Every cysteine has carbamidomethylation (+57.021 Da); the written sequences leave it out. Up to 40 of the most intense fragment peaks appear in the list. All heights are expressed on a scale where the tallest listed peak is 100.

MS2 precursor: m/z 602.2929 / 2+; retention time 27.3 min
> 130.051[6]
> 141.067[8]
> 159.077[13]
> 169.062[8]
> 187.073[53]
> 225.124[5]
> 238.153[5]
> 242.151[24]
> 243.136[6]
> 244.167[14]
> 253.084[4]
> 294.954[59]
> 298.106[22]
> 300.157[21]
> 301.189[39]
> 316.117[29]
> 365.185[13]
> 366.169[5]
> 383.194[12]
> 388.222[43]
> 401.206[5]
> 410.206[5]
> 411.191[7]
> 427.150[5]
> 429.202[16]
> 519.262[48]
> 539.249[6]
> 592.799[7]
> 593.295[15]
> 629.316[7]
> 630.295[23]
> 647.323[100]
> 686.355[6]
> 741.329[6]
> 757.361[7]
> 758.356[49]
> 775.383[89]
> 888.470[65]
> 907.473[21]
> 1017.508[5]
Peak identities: {"y6": 647.323, "y7": 775.383, "y8": 888.470, "b2": 187.073, "y7-NH3": 758.356, "y5": 519.262, "y4": 388.222, "y3": 301.189, "b3": 316.117, "internal-LQ": 242.151, "y6-NH3": 630.295, "b3-H2O": 298.106, "internal-GEL": 300.157, "b4": 429.202, "y2": 244.167, "a2": 159.077, "b2-H2O": 169.062, "y6-H2O": 629.316, "b4-H2O": 411.191, "b5-H2O": 539.249, "internal-EL": 243.136, "y9": 1017.508, "a4": 401.206, "internal-EL-H2O": 225.124}
Candidate peptides: {"Q(deam)GELQQMSGPK": "99%"}
Bond coverage: 8 of 10
Order not shown by the fragments: Q1-G2, P10-K11

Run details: The sample was sourced from Homo sapiens. Digestion: trypsin. The peptide ions were fragmented by HCD.